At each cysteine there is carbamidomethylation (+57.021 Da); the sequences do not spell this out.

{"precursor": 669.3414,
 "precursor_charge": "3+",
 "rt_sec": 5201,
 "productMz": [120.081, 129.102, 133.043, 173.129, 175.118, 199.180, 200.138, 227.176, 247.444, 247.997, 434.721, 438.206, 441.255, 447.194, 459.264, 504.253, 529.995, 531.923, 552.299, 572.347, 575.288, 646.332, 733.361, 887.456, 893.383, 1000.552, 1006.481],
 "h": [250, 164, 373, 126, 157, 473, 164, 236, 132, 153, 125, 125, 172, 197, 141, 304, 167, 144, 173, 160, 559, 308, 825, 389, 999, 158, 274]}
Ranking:
1. IIMTIAEDLLCSAAQNSR (very high, 99%)
Modifications: only the fixed ones
Molecular formula: C83H144N24O29S2
Monoisotopic mass: 2004.9972 Da
Error: +2.6 ppm
Share of listed intensity explained: 77%
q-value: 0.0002
From protein: HEAT repeat-containing protein 5A (Heatr5a, Q5PRF0)
Taxon: Mus musculus
Residues the ladder does not order: M3-T4, A6-D8, Q15-S17
Fragment matches: 133.043 immonium C(cam) | 175.118 y1+ | 199.180 a2+ | 227.176 b2+ | 441.255 b4-H2O+ | 447.194 y8++ | 459.264 b4+ | 504.253 y4+ | 572.347 b5+ | 575.288 y5+ | 646.332 y6+ | 733.361 y7+ | 887.456 b8+ | 893.383 y8+ | 1000.552 b9+ | 1006.481 y9+

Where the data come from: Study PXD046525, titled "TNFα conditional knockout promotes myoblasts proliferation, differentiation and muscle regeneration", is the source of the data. The analysed material came from Mus musculus. The sample: material: primary myoblasts; genotype: floxed control (Tnf flox); time: 2 days differentiation; extract: cytoplasmic protein fraction. Protease: trypsin. Acquisition: HCD on Orbitrap Exploris 480.